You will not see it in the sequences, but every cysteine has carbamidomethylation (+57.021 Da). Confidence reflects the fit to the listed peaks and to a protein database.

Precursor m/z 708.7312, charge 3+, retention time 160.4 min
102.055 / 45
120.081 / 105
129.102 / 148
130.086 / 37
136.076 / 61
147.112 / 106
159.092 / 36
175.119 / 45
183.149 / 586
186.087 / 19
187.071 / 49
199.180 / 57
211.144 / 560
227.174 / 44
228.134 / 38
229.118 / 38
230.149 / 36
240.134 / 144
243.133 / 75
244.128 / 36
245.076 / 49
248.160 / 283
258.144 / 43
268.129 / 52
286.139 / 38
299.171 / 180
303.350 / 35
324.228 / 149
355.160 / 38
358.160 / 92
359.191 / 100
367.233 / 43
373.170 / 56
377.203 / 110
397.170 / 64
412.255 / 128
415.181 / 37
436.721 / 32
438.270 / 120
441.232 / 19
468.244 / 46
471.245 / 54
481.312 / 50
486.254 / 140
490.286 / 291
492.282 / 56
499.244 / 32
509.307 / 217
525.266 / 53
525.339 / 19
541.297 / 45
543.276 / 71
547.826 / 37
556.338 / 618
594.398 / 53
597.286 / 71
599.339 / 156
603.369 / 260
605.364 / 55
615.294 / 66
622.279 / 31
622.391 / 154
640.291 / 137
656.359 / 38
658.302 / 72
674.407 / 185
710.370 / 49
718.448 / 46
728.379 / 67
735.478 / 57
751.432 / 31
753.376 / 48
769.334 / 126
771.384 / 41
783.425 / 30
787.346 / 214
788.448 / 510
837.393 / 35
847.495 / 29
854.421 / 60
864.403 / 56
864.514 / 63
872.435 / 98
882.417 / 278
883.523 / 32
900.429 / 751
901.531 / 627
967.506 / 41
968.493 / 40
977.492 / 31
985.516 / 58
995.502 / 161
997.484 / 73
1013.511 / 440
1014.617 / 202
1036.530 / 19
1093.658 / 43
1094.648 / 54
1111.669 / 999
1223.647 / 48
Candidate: EGVEKDELIPLLNAILETK (almost certain, 99%)
Mods: none
Mass error: -0.4 ppm
Bond coverage: 17 of 18
Neutral mass: 2123.172 Da
Order not shown by the fragments: E1-G2
Annotated peaks: 102.06 = a(1); 129.10 = y(1)-H2O; 130.09 = y(1)-NH3; 147.11 = y(1); 183.15 = internal-IP-CO; 186.09 = internal-NA; 187.07 = b(2); 199.18 = internal-LI-CO; 211.14 = internal-IP; 227.17 = internal-LI; 228.13 = internal-LN; 229.12 = internal-VE; 230.15 = y(2)-H2O; 243.13 = internal-EL; 244.13 = internal-KD; 245.08 = internal-DE; 248.16 = y(2); 258.14 = a(3); 268.13 = b(3)-H2O; 286.14 = b(3); 299.17 = internal-LNA; 324.23 = internal-LIP; 355.16 = internal-EKD-H2O; 358.16 = internal-DEL; 359.19 = y(3)-H2O; 373.17 = internal-EKD; 377.20 = y(3); 397.17 = b(4)-H2O; 412.26 = internal-LLNA; 415.18 = b(4); 438.27 = internal-PLLN; 471.25 = internal-DELI; 486.25 = internal-KDEL; 490.29 = y(4); 509.31 = internal-PLLNA; 525.27 = b(5)-H2O; 543.28 = b(5); 547.83 = y(10)-NH3^2; 556.34 = y(10)^2; 603.37 = y(5); 622.39 = internal-PLLNAI; 640.29 = b(6)-H2O; 658.30 = b(6); 674.41 = y(6); 769.33 = b(7)-H2O; 787.35 = b(7); 788.45 = y(7); 872.44 = a(8); 882.42 = b(8)-H2O; 883.52 = y(8)-H2O; 900.43 = b(8); 901.53 = y(8); 985.52 = a(9); 995.50 = b(9)-H2O; 1013.51 = b(9); 1014.62 = y(9); 1093.66 = y(10)-H2O; 1094.65 = y(10)-NH3; 1111.67 = y(10); 1223.65 = b(11)

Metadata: Sample conditions: organism: microbial mat metagenome (Epsilon- and Gammaproteobacteria); material: filamentous microbial biofilm; setting: shallow-water marine gas vent, about 3 m depth; extract: total protein, Laemmli buffer and urea, in-gel trypsin digest; method: label-free nanoLC-MS/MS, C18, Q Exactive HF, data-dependent acquisition. Digestion of the proteins employed trypsin.